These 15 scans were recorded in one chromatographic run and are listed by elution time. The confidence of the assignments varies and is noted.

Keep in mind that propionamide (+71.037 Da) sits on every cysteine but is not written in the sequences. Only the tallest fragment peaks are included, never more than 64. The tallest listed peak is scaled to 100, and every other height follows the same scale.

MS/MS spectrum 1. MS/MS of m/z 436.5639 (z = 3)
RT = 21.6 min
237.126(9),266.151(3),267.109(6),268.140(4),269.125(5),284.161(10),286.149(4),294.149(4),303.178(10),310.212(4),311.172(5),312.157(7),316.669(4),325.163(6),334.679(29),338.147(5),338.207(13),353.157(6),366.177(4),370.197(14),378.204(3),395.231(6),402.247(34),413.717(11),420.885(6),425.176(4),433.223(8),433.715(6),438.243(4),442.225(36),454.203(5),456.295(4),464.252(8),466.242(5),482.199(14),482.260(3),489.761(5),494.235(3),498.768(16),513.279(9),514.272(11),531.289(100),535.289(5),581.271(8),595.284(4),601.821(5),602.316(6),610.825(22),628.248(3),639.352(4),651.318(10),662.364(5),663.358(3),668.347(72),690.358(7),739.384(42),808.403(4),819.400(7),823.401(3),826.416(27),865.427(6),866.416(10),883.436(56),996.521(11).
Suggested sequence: SQ(-nh3)LLGSAHEVQR [0.75]
Annotated peaks:
y4++	266.151
int(HE)	267.109
a3	284.161
y2-NH3	286.149
b3-H2O	294.149
y2	303.178
b3	312.157
y5++	334.679
int(AHE)	338.147
int(Q(-nh3)LL)	338.207
int(GSAH)	353.157
int(HEV)	366.177
y6++	370.197
int(Q(-nh3)LLG)	395.231
y3	402.247
y7++	413.717
int(SAHE)	425.176
y8-H2O++	433.223
y8-NH3++	433.715
y8++	442.225
b5-H2O	464.252
b5	482.260
y9-H2O++	489.761
int(HEVQ)	494.235
y9++	498.768
y4-H2O	513.279
y4	531.289
y11-H2O++	601.821
y11-NH3++	602.316
y11++	610.825
y5-NH3	651.318
y5	668.347
y6	739.384
y7-H2O	808.403
y7	826.416
y8-H2O	865.427
y8-NH3	866.416
y8	883.436
y9	996.521

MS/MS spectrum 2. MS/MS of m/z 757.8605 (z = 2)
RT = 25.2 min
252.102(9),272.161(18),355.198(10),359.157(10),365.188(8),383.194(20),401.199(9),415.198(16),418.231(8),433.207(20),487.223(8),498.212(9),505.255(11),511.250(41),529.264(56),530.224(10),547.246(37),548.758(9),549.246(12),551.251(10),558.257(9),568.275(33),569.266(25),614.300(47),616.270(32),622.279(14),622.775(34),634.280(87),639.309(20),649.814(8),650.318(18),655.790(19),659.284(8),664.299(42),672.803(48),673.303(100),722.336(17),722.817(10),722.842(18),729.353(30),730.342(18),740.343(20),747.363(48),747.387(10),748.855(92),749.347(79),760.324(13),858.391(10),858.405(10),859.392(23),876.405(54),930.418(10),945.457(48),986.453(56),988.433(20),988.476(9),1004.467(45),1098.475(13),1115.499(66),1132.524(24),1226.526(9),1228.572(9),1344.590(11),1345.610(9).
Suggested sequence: AVTE(-h2o)QGAELSNEER [0.80] / AVT(-h2o)EQGAELSNEER [0.05]
The fragments leave the site open.
Annotated peaks under the best match:
b3	272.161
a4	355.198
b4	383.194
y3-H2O	415.198
y3	433.207
b5	511.250
y4-NH3	530.224
y4	547.246
b6-NH3	551.251
y10-NH3++	558.257
b6	568.275
y5-H2O	616.270
y11++	622.279
y5	634.280
b7	639.309
y12-NH3++	664.299
y12++	672.803
y13++	722.336
y13++ M+1	722.842
y6-H2O	729.353
y6-NH3	730.342
y6	747.363
parent-H2O++	748.855
parent-NH3++	749.347
y7-H2O	858.391
y7	876.405
y8-NH3	930.418
y9-H2O	986.453
y9	1004.467
y10-NH3	1115.499
y10	1132.524
y11-NH3	1226.526
y12	1344.590

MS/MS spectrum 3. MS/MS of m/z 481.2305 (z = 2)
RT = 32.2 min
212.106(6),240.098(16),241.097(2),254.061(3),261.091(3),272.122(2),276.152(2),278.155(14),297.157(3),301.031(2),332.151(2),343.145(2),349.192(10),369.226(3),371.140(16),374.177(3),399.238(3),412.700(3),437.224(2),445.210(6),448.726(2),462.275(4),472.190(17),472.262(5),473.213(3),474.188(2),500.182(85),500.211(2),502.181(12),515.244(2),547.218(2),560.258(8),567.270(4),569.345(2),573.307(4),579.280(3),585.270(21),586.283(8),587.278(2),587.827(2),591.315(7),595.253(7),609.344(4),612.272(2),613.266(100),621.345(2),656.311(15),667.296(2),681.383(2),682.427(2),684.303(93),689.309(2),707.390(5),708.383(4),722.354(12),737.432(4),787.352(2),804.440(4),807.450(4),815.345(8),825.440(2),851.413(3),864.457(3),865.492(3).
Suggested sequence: QE(-h2o)MELAMK [0.85]
Order not shown by the fragments: Q1-E2
Annotated peaks:
a2	212.106
b2	240.098
int(ME)	261.091
y2	278.155
a3	343.145
y3	349.192
b3	371.140
int(MEL)	374.177
int(MELA)	445.210
y4	462.275
a4	472.190
b4	500.182
y5-H2O	573.307
a5	585.270
y5	591.315
b5-H2O	595.253
b5	613.266
a6	656.311
b6	684.303
y6	722.354
a7	787.352
b7	815.345

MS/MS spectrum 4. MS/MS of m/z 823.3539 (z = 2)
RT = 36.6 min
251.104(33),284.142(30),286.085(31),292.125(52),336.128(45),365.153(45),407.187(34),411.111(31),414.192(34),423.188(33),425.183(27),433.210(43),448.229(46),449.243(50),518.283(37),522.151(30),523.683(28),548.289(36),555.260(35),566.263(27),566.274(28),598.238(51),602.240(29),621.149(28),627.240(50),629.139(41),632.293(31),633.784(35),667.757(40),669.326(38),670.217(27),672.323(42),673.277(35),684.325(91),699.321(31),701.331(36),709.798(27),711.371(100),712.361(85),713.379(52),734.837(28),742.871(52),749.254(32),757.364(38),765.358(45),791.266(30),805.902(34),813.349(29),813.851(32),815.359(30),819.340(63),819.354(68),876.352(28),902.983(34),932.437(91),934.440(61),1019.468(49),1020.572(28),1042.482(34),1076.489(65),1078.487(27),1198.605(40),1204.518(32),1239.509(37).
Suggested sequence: YDYQGSLEEQEER [0.80]
Annotated peaks:
a2	251.104
y3	433.210
b5	627.240
y5-NH3	673.277
y6	819.354
y7	932.437
y8	1019.468
y9	1076.489

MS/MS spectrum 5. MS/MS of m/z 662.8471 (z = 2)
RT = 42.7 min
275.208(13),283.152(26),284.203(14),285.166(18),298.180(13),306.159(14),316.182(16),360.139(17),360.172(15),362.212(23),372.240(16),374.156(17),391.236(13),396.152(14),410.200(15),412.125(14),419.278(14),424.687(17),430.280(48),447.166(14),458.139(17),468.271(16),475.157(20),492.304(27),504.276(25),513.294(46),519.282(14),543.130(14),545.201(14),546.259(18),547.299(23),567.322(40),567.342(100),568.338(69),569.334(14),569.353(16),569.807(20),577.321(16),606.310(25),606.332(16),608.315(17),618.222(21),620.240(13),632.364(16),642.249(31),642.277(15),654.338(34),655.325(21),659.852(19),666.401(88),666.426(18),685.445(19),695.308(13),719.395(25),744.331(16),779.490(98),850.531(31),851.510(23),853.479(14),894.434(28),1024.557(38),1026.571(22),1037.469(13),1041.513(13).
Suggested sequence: N(deam)GQCALVHAALR [0.75] / NGQ(deam)CALVHAALR [0.15]
The fragments leave the site open.
Annotated peaks under the best match:
y4	430.280
a4	447.166
b4-NH3	458.139
b4	475.157
y9-NH3++	504.276
y5	567.342
b6-NH3	642.249
parent-NH3++	654.338
y6	666.401
y7	779.490
y8	850.531
y9	1024.557
b10	1037.469

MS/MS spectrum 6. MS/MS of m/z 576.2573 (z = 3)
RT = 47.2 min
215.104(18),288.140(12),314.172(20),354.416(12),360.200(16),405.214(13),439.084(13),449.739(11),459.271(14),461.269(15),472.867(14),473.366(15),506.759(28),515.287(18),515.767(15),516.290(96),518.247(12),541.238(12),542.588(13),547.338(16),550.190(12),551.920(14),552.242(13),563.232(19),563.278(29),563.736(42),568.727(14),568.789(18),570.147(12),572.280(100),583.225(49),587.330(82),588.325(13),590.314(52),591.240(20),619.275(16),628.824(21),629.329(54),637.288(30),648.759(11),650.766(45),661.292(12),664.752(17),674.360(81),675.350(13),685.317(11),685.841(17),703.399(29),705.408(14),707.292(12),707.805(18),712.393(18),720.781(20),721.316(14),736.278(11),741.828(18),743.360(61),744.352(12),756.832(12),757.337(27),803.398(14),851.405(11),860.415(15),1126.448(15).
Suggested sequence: DVVICPDASLEDAKK, carrying an iron(III) ion in place of three protons (+52.911 Da) at an undetermined site [0.90]
Annotated peaks:
b2	215.104
b3	314.172
y4	461.269
y10++	563.736
y5	590.314
y11++	650.766
y6	703.399
y12++	707.292
y13++	756.832
y10	1126.448

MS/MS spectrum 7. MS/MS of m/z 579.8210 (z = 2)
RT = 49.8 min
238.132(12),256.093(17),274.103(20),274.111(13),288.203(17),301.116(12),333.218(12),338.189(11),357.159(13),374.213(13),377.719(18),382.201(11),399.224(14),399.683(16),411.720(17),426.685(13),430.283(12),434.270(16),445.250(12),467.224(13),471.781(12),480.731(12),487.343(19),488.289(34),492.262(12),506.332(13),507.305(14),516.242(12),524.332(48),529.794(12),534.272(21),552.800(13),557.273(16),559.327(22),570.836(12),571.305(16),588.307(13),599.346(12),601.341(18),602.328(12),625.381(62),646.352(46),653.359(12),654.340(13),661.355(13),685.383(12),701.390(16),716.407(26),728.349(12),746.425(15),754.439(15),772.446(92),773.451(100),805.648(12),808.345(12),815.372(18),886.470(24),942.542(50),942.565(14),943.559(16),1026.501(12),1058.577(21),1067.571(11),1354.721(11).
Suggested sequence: TDGLFTHVLR [0.99]
Order not shown by the fragments: T1-D2, H7-V8, L9-R10
Annotated peaks:
b3-H2O	256.093
b3	274.103
y2	288.203
y6-H2O++	377.719
y7-H2O++	434.270
y8++	471.781
y4-NH3	507.305
b5-H2O	516.242
y4	524.332
parent-NH3++	571.305
y5	625.381
y6-H2O	754.439
y6	772.446
y8	942.542

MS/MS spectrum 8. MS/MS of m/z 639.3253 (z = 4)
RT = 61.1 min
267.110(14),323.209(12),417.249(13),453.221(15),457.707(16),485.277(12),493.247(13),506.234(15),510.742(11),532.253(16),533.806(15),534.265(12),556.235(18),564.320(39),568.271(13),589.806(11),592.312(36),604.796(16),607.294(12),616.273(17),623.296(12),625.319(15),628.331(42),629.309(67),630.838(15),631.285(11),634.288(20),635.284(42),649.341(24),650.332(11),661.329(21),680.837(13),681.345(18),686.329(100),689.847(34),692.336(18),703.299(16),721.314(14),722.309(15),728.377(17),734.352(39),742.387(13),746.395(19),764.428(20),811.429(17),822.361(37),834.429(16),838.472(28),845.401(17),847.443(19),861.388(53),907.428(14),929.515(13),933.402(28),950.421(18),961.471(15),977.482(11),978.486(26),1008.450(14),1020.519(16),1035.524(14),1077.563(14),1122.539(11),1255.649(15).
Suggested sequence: ESKPPKPADEEIGIIQTSTEHTF [0.90]
Order not shown by the fragments: E1-P7, A8-E11, T19-F23
Annotated peaks:
int(KPP)	323.209
y9++	532.253
b11++	604.796
y5-H2O	616.273
y5	634.288
b12++	661.329
b13-H2O++	680.837
b13-NH3++	681.345
b13++	689.847
y6-H2O	703.299
y6	721.314
b14++	746.395
b7	764.428
y7	822.361
y8-NH3	933.402
y8	950.421

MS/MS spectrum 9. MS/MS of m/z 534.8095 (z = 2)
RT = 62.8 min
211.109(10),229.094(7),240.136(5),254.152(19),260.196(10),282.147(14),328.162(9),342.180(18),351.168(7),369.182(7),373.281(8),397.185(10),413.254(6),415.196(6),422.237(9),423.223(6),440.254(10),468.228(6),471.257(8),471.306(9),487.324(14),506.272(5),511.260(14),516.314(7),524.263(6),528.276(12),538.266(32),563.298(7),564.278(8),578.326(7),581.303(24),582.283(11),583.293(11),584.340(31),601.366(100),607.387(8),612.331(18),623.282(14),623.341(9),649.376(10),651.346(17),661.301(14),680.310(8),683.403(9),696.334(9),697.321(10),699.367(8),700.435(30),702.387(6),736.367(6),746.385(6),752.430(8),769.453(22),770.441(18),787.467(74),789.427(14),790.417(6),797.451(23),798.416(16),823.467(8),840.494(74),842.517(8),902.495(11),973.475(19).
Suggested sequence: D(-h2o)LASVNNLLK [0.45] / DLAS(-h2o)VNNLLK [0.30]
The fragments leave the site open.
Annotated peaks under the best match:
b2	211.109
int(NN)	229.094
a3	254.152
y2	260.196
b3	282.147
int(VNN)	328.162
int(NNL)	342.180
b4-H2O	351.168
b4	369.182
y3	373.281
int(SVNN)	415.196
y4	487.324
b6-H2O	564.278
b6	582.283
y5-NH3	584.340
y5	601.366
y6-NH3	683.403
b7	696.334
y6	700.435
y7-H2O	769.453
y7-NH3	770.441
y7	787.467
y8-H2O	840.494

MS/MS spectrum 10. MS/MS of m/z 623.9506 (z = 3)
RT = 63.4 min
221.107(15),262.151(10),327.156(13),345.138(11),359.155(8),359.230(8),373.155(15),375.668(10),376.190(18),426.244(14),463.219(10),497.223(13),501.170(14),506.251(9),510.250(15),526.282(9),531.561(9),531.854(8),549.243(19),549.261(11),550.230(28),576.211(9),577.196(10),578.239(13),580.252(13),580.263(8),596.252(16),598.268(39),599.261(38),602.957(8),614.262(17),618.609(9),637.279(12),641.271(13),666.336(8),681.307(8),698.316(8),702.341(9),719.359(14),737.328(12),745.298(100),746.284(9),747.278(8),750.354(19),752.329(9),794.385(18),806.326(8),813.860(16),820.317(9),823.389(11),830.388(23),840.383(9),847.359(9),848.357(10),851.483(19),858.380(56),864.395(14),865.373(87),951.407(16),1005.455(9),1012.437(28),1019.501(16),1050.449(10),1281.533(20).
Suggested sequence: M(ox)HESLMLFDSICN(deam)NK [0.90] / MHESLM(ox)LFDSICNN(deam)K [0.05]
The fragments leave the site open.
Order not shown by the fragments: M1-S4, S10-I11, N13-K15
Annotated peaks under the best match:
y3-NH3	359.155
b6++	373.155
y3	376.190
int(LFDS)	463.219
b4	501.170
y4	550.230
b5-H2O	596.252
b5	614.262
b6-CH4SO	681.307
b6	745.298
y6	750.354
b7-CH4SO	794.385
a7	830.388
b7-H2O	840.383
y7-H2O	847.359
y7-NH3	848.357
b7	858.380
y7	865.373
b8	1005.455
y8	1012.437

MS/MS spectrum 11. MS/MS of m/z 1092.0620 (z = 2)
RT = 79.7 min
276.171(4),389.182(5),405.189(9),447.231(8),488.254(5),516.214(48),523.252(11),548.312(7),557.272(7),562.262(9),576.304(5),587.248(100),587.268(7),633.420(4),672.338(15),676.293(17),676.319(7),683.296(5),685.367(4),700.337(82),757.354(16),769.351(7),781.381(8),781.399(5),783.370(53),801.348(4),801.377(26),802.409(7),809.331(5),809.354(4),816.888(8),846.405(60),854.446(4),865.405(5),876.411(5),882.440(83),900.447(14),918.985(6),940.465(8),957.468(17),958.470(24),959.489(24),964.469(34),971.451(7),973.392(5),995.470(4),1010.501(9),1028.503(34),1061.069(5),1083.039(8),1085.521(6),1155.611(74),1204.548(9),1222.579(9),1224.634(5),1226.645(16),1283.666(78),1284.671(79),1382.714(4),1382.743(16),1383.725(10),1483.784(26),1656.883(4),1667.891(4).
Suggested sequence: (fo)-IMDQAITVGAPVIGLNDSGGAR [0.90]
Order not shown by the fragments: I1-Q4, P11-V12, G14-L15, S18-R22
Annotated peaks:
y5	447.231
b4	516.214
y6	562.262
b5	587.248
a6	672.338
y7	676.293
b6	700.337
b7-H2O	783.370
b7	801.377
y9	846.405
b8-H2O	882.440
b8	900.447
b9	957.468
y10	959.489
b10-H2O	1010.501
b10	1028.503
y12	1155.611
b12	1224.634
y13	1226.645
y14	1283.666
y14 M+1	1284.671
y15	1382.743
y16	1483.784
y18	1667.891

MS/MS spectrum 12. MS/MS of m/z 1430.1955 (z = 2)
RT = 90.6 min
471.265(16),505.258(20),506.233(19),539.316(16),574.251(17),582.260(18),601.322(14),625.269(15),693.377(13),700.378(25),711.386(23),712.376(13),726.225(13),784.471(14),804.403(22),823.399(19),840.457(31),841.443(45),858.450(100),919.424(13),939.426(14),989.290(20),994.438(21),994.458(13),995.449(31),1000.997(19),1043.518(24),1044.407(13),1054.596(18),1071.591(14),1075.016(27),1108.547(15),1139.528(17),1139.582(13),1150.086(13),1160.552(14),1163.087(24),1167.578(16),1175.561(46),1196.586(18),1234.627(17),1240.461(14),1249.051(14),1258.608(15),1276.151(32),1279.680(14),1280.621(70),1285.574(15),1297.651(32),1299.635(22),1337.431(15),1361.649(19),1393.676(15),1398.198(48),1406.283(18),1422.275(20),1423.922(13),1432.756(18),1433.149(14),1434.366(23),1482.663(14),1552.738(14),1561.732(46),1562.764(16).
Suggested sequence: WLPAAATFPVQDPASGAALGM(ox)VADCGVR picked at isotope +1 [0.30] / WLPAAATFPVQ(deam)DPASGAALGM(ox)VADCGVR [0.30]
The 1 Da shift has two readings: isotope or deamidation.
Annotated peaks under the best match:
y4	505.258
b7-H2O	693.377
b7	711.386
b8	858.450
y8-H2O	919.424
y9	994.438
y9 M+1	995.449
y20++	1000.997
y23++	1160.552
b12-NH3	1280.621
b12	1297.651
y14	1393.676
y16	1561.732

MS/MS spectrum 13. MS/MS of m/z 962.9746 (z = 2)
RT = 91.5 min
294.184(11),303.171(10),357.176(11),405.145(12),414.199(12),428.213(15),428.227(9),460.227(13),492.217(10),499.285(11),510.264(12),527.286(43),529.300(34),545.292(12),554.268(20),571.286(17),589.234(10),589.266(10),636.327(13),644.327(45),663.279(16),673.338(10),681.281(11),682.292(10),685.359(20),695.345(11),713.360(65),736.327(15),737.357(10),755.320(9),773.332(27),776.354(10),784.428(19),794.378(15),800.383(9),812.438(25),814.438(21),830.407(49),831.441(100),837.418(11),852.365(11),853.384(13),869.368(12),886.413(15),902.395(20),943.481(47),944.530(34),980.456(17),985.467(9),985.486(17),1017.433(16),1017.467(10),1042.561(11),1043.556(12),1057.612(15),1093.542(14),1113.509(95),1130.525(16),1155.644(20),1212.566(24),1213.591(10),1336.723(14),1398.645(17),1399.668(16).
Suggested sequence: VADQLWVPDTYFLN(deam)DK [0.50]
Annotated peaks:
int(DQL)	357.176
b4	414.199
int(ADQL)	428.213
int(QLW)	428.227
a5	499.285
b5-NH3	510.264
b5	527.286
b6-H2O	695.345
b6	713.360
y6	800.383
b7	812.438
y9	1113.509
y10	1212.566
y11	1398.645

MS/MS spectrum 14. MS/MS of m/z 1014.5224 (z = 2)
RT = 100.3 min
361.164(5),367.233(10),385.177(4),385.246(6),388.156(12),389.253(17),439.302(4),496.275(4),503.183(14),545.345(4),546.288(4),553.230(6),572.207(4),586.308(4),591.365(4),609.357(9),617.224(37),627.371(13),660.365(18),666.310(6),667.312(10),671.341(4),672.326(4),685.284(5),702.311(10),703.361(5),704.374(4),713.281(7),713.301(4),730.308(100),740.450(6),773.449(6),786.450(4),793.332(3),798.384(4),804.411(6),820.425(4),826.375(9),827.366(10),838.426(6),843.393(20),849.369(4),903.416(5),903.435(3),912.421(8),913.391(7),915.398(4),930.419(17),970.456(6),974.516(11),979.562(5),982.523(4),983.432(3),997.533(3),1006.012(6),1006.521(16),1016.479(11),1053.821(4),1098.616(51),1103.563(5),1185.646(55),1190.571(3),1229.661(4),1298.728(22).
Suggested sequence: (fo)-DMIDNLLSPDLIDGVLTR [0.90]
Order not shown by the fragments: D1-I3, P9-L11, G14-V15, L16-R18
Annotated peaks:
b3	388.156
y3	389.253
b4	503.183
y5	545.345
b5	617.224
y6	660.365
a6	702.311
b6-NH3	713.281
b6	730.308
y7	773.449
b7-NH3	826.375
b7	843.393
b8-H2O	912.421
b8-NH3	913.391
b8	930.419
parent-NH3++	1006.012
y10	1098.616
y11	1185.646
y12	1298.728

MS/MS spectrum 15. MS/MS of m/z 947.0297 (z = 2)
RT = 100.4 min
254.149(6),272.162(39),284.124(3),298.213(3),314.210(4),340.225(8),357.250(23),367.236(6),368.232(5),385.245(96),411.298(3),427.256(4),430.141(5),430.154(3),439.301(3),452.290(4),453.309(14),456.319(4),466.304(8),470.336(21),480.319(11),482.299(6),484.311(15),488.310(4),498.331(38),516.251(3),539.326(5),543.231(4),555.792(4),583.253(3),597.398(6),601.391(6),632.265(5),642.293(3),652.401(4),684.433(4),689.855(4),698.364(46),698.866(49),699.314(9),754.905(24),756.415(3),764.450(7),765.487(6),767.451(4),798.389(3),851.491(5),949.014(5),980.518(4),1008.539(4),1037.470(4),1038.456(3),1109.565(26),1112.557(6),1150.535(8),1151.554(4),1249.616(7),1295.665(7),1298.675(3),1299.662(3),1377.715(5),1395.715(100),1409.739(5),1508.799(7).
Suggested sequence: SALLLPGNFESYLELVK [0.99]
Order not shown by the fragments: S1-L3, N8-F9, E14-K17
Annotated peaks:
b3-H2O	254.149
b3	272.162
int(ALL)	298.213
a4	357.250
b4-H2O	367.236
b4	385.245
int(ALLL)	411.298
a5	470.336
b5-H2O	480.319
y4	488.310
b5	498.331
y9-NH3++	555.792
y5	601.391
int(PGNFES)	632.265
b7	652.401
y12-NH3++	689.855
y12++	698.364
y12++ M+1	698.866
y13++	754.905
y6	764.450
y7	851.491
y8	980.518
b11-NH3	1112.557
y11	1298.675
y12-H2O	1377.715
y12	1395.715
y13	1508.799

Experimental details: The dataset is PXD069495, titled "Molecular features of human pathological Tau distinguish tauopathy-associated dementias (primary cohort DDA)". Species sampled: Homo sapiens. Sample details: material: cerebral cortex; clinical group: chronic traumatic encephalopathy; extract: sarkosyl-insoluble fraction. Digest: trypsin. Note that the instrument was timsTOF Pro.